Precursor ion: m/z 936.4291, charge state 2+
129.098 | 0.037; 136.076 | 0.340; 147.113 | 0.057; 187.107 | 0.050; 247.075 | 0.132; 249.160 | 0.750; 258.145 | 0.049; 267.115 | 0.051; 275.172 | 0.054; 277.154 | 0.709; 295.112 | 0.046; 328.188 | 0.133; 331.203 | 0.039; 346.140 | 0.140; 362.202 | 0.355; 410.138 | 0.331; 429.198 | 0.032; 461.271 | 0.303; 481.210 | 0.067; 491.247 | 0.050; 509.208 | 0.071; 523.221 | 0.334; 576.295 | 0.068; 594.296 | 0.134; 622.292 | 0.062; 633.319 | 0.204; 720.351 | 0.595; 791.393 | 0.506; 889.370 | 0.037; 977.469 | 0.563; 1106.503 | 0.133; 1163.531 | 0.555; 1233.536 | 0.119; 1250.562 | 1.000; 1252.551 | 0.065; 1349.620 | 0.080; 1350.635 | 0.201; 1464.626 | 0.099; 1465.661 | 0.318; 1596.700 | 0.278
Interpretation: LYMDVSGEWASGDVSQK (firm, 99%)
Modifications: none
Chemical formula: C81H122N20O29S
Intensity explained: 85%
Protein: Glutaminase GtaA (SMACR_06286, A0A8S8ZZ04)
Observed mass: 1870.844 Da
What each peak is: Y immonium 136.076 | y1 147.113 | internal-VS 187.107 | internal-MD 247.075 | a2 249.160 | y2-NH3 258.145 | internal-YM-CO 267.115 | y2 275.172 | b2 277.154 | internal-YM 295.112 | internal-MDV 346.140 | y3 362.202 | internal-YMD 410.138 | y4 461.271 | internal-YMDV 509.208 | b4 523.221 | y5 576.295 | a5 594.296 | b5 622.292 | y6 633.319 | y7 720.351 | y8 791.393 | y9 977.469 | y10 1106.503 | y11 1163.531 | y12-NH3 1233.536 | y12 1250.562 | y13 1349.620

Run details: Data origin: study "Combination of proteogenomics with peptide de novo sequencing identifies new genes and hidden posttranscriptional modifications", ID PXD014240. Taxon: Sordaria macrospora. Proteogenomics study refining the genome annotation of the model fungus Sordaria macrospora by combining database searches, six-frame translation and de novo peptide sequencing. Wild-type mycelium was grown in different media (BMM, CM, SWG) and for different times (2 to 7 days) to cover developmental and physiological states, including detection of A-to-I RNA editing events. Experimental condition: strain: R19027 (wild type); genotype: wild type; genome: PRJNA391581; material: mycelium; time: 7 days; medium: BMM liquid medium; method: trypsin digestion, pH 8. Digestion protease: trypsin.